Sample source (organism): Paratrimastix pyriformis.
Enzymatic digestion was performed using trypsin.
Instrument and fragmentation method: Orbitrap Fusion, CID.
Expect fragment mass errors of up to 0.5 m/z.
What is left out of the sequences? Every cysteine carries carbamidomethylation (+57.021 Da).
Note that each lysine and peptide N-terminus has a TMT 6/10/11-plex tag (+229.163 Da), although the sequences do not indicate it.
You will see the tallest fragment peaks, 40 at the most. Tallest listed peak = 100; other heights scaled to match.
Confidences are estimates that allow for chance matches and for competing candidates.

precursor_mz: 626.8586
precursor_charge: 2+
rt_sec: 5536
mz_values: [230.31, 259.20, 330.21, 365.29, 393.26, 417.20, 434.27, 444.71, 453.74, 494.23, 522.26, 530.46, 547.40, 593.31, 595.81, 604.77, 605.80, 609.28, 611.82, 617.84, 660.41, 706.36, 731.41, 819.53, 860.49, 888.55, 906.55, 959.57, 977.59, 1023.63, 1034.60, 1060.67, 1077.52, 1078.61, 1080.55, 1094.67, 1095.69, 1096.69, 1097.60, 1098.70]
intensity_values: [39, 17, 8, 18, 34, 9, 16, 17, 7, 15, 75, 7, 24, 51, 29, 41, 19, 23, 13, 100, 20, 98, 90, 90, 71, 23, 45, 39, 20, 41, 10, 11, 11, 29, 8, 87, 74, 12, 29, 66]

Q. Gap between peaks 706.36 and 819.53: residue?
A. gap=113.17; residue=leucine or isoleucine (L/I); residue mass=113.08

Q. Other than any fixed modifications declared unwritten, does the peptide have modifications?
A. No, there is none to report.

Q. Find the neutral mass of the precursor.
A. Neutral mass = 2 × (m/z − 1.00728) = 1251.703 Da.

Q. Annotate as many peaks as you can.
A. y4 at 434.27; y5 at 547.40; y6 at 660.41; y7 at 731.41; y8 at 860.49; b1 at 393.26; b2 at 522.26; b3 at 593.31; b4 at 706.36; b5 at 819.53; b6 at 906.55; b6++ at 453.74; b7 at 977.59; b8 at 1078.61; y2-NH3 at 259.20; y3-NH3 at 330.21; y4-NH3 at 417.20; y5-NH3 at 530.46; b6-H2O at 888.55; b7-H2O at 959.57; b8-H2O at 1060.67; a1 at 365.29; a2 at 494.23; parent-H2O++ at 617.84

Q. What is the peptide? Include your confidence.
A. YEALLSATR - 99%

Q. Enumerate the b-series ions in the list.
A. b1, b2, b3, b4, b5, b6, b7 and b8.

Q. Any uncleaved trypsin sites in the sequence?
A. The peptide contains none.

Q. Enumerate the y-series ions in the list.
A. y4, y5, y6, y7 and y8.